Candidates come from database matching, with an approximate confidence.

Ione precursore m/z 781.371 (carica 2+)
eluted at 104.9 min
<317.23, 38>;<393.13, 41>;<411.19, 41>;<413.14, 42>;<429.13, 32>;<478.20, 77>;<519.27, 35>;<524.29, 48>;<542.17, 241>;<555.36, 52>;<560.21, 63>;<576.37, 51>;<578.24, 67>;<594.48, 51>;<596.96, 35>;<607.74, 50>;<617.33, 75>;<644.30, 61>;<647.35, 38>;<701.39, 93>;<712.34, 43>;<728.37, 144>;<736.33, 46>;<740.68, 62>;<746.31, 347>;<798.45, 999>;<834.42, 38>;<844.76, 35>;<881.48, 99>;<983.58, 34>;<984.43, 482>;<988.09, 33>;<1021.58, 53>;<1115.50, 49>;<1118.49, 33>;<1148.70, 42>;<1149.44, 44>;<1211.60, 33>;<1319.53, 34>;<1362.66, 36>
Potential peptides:
1. EESTMWPGQAQGLK [probable, 90%]
Modified residues: none
Elemental formula: C67H104N18O23S
Calculated monoisotopic mass: 1560.7242 Da
Intensity explained: 58%
Bonds covered: 6 of 13
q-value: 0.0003
Precursor neutral mass: 1560.727 Da
Residues the ladder does not order: E1-T4, Q9-Q11, G12-K14
Peak annotations:
| m/z | ion |
|---|---|
| 317.23 | y3 +GLK |
| 644.30 | y6 +QAQ |
| 701.39 | y7 +G |
| 798.45 | y8 +P |
| 984.43 | y9 +W |
| 1115.50 | y10 +M |
| 578.24 | b5 |
| 429.13 | b4-H2O |
| 560.21 | b5-H2O |
| 746.31 | b6-H2O |
| 736.33 | a6 |

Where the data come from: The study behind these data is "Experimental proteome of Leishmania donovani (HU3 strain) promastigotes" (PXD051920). The sample analysed here came from Leishmania donovani. Deep proteome profiling of Leishmania donovani HU3 promastigotes used for proteogenomic re-annotation of the genome, including new protein-coding genes, N-terminal extensions and post-translational modifications. A single cultured sample was digested by different procedures (S-Trap or in-gel, trypsin or chymotrypsin) and analysed by LC-MS/MS; there are no experimental groups. Conditions of this sample: strain: HU3; material: promastigote cells; time: mid-logarithmic growth phase; medium: RPMI with 10% fetal bovine serum and hemin. Proteins were proteolysed with trypsin. The mass spectrometer was LTQ Orbitrap Velos. Fragment m/z values are accurate only to about 0.5.